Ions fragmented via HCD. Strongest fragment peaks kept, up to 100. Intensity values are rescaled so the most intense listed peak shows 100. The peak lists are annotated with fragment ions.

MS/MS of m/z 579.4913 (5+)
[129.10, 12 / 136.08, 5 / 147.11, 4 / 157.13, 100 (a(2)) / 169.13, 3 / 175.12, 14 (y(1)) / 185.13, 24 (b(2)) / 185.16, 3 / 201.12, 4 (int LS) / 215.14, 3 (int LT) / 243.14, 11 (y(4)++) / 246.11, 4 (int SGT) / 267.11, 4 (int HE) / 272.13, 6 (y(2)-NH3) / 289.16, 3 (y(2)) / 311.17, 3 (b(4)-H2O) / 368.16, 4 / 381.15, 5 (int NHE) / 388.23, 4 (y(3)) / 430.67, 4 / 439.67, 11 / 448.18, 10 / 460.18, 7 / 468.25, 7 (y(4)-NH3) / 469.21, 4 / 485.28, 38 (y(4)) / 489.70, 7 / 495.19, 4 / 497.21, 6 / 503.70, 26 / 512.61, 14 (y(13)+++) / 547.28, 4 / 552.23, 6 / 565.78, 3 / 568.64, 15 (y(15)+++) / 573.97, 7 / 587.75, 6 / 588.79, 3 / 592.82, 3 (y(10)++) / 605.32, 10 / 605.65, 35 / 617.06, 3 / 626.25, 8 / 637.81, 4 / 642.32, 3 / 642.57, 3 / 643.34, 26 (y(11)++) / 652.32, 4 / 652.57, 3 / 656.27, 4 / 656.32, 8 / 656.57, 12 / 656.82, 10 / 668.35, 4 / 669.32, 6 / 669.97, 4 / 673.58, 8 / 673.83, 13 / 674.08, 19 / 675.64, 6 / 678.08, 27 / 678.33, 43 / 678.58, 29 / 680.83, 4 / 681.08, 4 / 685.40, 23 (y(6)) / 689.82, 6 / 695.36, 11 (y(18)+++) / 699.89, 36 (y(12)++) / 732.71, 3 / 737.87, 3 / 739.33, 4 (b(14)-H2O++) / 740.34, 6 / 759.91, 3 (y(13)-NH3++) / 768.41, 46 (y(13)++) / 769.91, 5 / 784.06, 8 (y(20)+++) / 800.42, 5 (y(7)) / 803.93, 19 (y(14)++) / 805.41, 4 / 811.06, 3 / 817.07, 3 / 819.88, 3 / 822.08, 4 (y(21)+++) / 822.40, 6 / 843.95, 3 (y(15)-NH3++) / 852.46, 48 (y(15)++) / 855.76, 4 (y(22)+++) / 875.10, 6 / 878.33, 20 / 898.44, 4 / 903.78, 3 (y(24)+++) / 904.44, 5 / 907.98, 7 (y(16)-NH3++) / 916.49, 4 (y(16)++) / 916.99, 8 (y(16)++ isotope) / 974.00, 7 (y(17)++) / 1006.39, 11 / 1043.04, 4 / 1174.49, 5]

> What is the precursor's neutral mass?
By the relation M = (m/z − 1.00728) × 5, M is 2892.420 Da.

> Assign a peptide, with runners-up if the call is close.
{"ALSGTNHEHDQPAHLTLRDDSIPVNR": 0.99}

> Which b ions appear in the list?
b2.